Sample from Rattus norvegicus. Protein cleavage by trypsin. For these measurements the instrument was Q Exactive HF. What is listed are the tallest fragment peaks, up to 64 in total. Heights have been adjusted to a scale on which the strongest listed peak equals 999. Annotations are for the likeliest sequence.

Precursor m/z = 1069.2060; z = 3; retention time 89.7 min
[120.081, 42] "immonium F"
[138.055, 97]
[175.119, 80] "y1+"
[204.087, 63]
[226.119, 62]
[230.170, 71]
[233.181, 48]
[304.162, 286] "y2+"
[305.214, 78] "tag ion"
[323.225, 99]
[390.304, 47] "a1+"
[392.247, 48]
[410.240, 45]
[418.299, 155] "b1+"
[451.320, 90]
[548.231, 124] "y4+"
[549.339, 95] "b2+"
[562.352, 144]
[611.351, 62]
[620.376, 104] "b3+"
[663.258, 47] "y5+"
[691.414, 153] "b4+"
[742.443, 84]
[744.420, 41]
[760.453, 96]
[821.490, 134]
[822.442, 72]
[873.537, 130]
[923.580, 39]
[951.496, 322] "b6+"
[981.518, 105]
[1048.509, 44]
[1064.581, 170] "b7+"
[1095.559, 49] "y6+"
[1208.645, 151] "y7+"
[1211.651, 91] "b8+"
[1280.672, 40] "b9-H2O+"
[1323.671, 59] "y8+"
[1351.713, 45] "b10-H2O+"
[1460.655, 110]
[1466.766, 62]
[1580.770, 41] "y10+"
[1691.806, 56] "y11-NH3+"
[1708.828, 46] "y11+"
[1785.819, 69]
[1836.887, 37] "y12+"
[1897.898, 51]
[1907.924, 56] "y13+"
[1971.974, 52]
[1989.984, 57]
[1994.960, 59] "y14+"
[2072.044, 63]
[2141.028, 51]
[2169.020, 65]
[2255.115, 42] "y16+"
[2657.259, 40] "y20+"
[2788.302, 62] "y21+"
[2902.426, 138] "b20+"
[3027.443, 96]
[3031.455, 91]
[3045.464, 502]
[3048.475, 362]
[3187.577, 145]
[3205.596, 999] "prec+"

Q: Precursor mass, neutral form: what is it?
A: 3204.596 Da, calculated as (m/z − 1.00728) × 3.

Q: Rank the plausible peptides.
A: [TMTpro]-LMAAMEIFSAQQQEDIK[TMTpro]DEDER (confidence 0.99)

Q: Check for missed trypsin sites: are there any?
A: Uncut after K17; total 1.